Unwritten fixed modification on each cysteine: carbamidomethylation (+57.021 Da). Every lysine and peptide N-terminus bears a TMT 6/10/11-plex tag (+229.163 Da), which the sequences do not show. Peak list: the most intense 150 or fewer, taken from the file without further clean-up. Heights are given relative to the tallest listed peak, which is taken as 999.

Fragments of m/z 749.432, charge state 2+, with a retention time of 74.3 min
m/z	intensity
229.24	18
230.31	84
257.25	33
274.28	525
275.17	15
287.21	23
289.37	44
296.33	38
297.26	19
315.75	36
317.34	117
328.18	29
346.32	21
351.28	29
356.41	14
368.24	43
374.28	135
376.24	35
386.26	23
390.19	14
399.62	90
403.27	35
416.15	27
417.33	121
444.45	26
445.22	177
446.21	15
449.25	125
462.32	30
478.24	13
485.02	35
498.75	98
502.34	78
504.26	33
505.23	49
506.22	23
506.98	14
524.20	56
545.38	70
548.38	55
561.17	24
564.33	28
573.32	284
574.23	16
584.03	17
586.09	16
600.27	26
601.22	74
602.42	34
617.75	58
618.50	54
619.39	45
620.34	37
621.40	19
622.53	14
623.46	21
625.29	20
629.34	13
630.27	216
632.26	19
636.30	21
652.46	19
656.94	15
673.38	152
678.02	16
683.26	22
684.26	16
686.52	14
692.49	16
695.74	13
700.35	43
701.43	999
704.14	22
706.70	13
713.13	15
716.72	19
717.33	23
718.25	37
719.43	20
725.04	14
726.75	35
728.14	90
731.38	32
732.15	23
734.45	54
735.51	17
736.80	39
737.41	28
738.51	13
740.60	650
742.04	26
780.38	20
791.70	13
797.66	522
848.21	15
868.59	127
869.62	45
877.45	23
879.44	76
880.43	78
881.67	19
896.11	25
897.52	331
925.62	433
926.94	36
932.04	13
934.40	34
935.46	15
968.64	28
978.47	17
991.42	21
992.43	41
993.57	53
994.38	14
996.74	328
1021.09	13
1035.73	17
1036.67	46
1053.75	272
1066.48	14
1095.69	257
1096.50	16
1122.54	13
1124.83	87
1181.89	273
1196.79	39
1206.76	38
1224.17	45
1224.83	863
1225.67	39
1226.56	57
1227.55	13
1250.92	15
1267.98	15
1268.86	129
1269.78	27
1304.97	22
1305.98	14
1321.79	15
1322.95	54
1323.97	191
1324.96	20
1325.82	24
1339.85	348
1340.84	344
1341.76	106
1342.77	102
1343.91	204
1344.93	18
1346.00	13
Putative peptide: SGAQGAPVVVEVR
Reliability: near certain, 99%
Modified residues: only the fixed ones | Monoisotopic mass: 1496.8514 Da | Intensity explained: 63% | Bond coverage: 11 of 12 | Protein's organism: Paratrimastix pyriformis | Precursor neutral mass: 1496.849 Da | Cleavage: one end was not made by the enzyme | Residues the ladder does not order: P7-V8
Ions assigned:
y2: 274.28
y3: 403.27
y4: 502.34
y7: 797.66
y7 2+: 399.62
y8: 868.59
y9: 925.62
y10: 1053.75
y11: 1124.83
y12: 1181.89
b1: 317.34
b2: 374.28
b3: 445.22
b4: 573.32
b5: 630.27
b6: 701.43
b8: 897.52
b9: 996.74
b10: 1095.69
b11: 1224.83
b12: 1323.97
y2-NH3: 257.25
y3-NH3: 386.26
y10-NH3: 1036.67
b11-H2O: 1206.76
a1: 289.37
a2: 346.32
a3: 417.33
a4: 545.38
a6: 673.38
parent-H2O 2+: 740.60
b3 isotope: 446.21
b4 isotope: 574.23
b10 isotope: 1096.50
b11 isotope: 1225.67
b12 isotope: 1324.96

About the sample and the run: Sampled organism(s): Paratrimastix pyriformis. Digestion enzyme: trypsin. The instrument in this experiment was Orbitrap Fusion; ions were fragmented by CID. Fragment m/z values are accurate only to about 0.5.